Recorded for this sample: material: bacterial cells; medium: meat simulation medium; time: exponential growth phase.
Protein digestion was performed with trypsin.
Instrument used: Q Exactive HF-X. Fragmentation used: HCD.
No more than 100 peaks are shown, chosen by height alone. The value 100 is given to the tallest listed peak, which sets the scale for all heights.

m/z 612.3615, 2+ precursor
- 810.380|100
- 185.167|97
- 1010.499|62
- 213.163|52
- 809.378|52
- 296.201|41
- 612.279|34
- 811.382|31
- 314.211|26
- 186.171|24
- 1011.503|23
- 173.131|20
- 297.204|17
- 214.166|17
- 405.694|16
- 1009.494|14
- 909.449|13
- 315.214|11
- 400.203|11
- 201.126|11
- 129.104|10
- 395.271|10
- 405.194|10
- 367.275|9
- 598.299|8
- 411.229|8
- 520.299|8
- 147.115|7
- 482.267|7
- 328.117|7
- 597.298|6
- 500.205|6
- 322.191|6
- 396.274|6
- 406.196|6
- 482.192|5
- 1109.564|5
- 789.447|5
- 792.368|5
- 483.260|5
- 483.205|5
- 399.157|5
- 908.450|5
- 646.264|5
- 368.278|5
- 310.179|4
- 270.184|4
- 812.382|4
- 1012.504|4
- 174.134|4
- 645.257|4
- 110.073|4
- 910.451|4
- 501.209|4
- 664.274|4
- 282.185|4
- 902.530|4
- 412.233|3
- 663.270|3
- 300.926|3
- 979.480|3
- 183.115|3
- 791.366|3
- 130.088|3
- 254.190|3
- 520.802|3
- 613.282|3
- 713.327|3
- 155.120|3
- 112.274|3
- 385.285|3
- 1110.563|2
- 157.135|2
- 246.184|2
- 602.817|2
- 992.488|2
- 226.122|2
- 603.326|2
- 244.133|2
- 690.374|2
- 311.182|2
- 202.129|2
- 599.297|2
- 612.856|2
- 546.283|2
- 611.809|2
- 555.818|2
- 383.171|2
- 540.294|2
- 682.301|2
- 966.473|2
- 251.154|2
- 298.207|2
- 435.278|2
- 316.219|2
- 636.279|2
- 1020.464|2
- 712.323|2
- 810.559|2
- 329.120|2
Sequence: IAHLVSVEEVK - 0.85
Mods: none; Explained intensity: 6%; Bonds covered: 7 of 10; Protein: Large ribosomal subunit protein uL30 (rpmD, A0AB35G0S4); Position in protein: 50-60; Peptide ends: one end was not made by the enzyme
Ion assignments:
- y1-H2O, 129.104
- y9 2+, 520.299
- y1, 147.115
- b3, 322.191
- y7, 789.447
- immonium H, 110.073
- y8, 902.530
- y1-NH3, 130.088
- y9 2+ isotope, 520.802
- a2, 157.135
- y2, 246.184
- y6, 690.374
- y10 2+, 555.818
- b4, 435.278